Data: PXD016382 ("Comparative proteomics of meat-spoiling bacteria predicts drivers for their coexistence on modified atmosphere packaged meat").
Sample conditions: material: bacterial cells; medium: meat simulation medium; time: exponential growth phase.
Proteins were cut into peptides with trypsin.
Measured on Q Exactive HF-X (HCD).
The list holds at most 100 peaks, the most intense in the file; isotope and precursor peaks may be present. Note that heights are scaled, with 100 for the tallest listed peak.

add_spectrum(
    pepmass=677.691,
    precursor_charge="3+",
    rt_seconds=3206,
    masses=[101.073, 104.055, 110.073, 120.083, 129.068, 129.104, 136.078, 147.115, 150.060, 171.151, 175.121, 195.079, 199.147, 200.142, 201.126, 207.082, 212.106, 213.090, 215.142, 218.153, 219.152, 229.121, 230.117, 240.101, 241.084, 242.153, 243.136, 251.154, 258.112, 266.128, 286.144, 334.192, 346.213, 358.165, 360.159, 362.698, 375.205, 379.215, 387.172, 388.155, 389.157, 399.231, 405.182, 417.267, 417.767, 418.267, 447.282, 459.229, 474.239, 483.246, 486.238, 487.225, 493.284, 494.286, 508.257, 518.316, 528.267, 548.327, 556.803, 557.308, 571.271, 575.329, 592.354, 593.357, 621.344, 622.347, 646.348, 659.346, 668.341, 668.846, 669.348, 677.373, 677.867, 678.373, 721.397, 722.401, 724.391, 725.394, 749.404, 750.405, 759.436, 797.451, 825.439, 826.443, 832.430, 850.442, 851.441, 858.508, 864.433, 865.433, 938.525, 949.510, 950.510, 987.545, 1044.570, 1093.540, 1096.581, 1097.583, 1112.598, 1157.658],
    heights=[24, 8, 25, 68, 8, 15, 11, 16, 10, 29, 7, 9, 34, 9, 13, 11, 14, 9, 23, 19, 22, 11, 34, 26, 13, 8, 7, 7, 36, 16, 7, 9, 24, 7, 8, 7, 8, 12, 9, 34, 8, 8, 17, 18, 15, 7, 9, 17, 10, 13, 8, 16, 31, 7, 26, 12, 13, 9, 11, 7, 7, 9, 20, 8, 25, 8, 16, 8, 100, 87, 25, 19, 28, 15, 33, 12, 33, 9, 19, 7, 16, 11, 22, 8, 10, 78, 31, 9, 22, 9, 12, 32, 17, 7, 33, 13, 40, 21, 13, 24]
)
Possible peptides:
  HQIELQDTQLTPVHLAGM: 0.99
PTMs: none
Chemical formula: C88H143N25O28S
Monoisotopic mass: 2030.0255 Da
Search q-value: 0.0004
Source protein: Aspartyl/glutamyl-tRNA(Asn/Gln) amidotransferase subunit B (gatB, A0ABM9V7C8)
Precursor neutral mass: 2030.051 Da
Termini: one end was not made by the enzyme
Residues whose order the peaks leave open: H1-Q2, P12-V13, H14-A16
Peaks accounted for:
immonium Q: 101.073
immonium M: 104.055
immonium H: 110.073
y1: 150.060
y2: 207.082
b2: 266.128
y7++: 362.698
b6++: 375.205
b3: 379.215
b8-H2O++: 474.239
b8++: 483.246
b4: 508.257
y5: 528.267
b5: 621.344
b5 iso1: 622.347
y7: 724.391
y7 iso1: 725.394
b6: 749.404
b6 iso1: 750.405
y8: 825.439
y8 iso1: 826.443
b7: 864.433
b7 iso1: 865.433
y9: 938.525
b9: 1093.540